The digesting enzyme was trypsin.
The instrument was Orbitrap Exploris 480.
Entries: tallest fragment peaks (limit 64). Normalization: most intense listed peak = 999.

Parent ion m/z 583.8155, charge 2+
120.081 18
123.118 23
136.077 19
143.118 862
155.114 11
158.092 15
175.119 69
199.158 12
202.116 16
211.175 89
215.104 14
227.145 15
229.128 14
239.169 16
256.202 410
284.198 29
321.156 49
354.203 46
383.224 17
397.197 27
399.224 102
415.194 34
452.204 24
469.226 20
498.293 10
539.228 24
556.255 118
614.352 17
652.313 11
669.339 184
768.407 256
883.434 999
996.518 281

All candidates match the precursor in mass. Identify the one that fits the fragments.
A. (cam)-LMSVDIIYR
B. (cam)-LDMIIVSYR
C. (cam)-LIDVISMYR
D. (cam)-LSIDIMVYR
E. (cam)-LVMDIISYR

The answer is C, (cam)-LIDVISMYR.

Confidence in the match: very likely, 90%
Annotated peaks: 175.12 = y(1), 469.23 = y(3), 556.26 = y(4), 669.34 = y(5), 768.41 = y(6), 883.43 = y(7), 996.52 = y(8), 284.20 = b(2), 399.22 = b(3), 498.29 = b(4), 158.09 = y(1)-NH3, 321.16 = y(2)-NH3, 539.23 = y(4)-NH3, 652.31 = y(5)-NH3, 143.12 = a(1), 256.20 = a(2), 215.10 = internal DV, 136.08 = immonium Y